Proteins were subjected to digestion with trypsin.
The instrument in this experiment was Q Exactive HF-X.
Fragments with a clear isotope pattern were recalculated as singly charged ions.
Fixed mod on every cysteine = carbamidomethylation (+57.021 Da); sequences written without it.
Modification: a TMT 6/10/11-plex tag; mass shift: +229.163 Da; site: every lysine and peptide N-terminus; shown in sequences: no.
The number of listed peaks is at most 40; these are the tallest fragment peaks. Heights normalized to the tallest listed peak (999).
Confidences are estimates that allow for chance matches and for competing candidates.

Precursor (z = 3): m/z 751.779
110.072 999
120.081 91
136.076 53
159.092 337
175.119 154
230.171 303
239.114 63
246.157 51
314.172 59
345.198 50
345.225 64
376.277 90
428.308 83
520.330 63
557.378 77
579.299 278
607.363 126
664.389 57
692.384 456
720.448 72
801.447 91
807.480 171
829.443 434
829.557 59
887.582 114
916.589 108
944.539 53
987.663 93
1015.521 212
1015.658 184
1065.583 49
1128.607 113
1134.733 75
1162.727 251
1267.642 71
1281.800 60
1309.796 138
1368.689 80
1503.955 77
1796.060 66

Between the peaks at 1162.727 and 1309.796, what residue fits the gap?
The match is phenylalanine (F): gap 147.069, residue mass 147.068.

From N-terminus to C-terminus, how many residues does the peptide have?
A total of 14 residues.

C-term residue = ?
K, lysine.

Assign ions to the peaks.
376.277 is y1+; 520.330 is y3+; 607.363 is y4+; 720.448 is y5+; 807.480 is y6+; 944.539 is y7+; 829.557 is b3+; 916.589 is b4+; 1015.658 is b5+; 1162.727 is b6+; 1309.796 is b7+; 987.663 is a5+; 1134.733 is a6+; 1281.800 is a7+; 110.072 is immonium H; 120.081 is immonium F; 230.171 is tag ion

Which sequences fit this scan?
KLESVFFHSLSGSK (99%)

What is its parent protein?
Serum response factor-binding protein 1 (SRFBP1, Q8NEF9), residues 339 to 352.

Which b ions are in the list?
b3, b4, b5, b6 and b7.

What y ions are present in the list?
y1, y3, y4, y5, y6 and y7.

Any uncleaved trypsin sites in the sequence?
1 (after K1).